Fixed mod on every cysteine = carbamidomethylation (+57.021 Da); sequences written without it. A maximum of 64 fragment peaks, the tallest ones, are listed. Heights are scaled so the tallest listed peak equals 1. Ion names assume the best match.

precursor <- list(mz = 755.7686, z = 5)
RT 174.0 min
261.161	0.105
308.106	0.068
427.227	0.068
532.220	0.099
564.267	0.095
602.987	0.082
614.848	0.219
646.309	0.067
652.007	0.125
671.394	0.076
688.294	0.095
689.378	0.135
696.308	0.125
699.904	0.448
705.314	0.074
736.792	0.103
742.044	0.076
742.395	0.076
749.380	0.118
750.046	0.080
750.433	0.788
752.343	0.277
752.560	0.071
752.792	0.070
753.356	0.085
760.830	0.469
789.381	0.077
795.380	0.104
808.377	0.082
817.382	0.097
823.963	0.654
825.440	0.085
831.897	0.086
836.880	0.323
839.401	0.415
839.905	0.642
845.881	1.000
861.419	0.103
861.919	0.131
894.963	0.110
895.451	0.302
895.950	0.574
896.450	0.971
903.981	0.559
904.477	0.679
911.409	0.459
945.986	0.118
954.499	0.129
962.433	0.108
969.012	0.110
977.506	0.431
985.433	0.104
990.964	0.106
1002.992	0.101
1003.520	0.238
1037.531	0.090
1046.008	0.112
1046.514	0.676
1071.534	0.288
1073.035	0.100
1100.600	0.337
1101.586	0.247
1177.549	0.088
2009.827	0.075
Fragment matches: y9 (1100.600) | y10++ +K (614.848) | y11++ +L (671.394) | y12++ +G (699.904) | y13++ +T (750.433) | y14++ +F (823.963) | y15++ +C (903.981) | y15+++ (602.987) | y16++ +F (977.506) | y16+++ (652.007) | y18++ +GM (1071.534) | b9++ (532.220) | b13++ (760.830) | b14++ +I (817.382) | b15++ +G (845.881) | b15+++ (564.267) | b16++ +M (911.409) | y15-H2O++ (894.963) | y15-NH3++ (895.451) | y16-NH3++ (969.012) | b12-NH3++ (688.294) | b14-H2O++ (808.377) | b15-H2O++ (836.880) | internal FC (308.106) | y15-NH3++ iso1 (895.950) | y15-NH3++ iso2 (896.450) | y15++ iso1 (904.477)
Putative peptide: EGSSHNWQHITDQIGMFCFTGLKPEQ[Deamidated]VERLTK
Estimated confidence: tentative
Other candidates: none found

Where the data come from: Taxonomy: Mus musculus. Conditions of this sample: material: primary hepatocytes; genotype: liver-specific Cluh knockout. The proteins were cleaved with trypsin. Instrument: Q Exactive (fragmentation by HCD).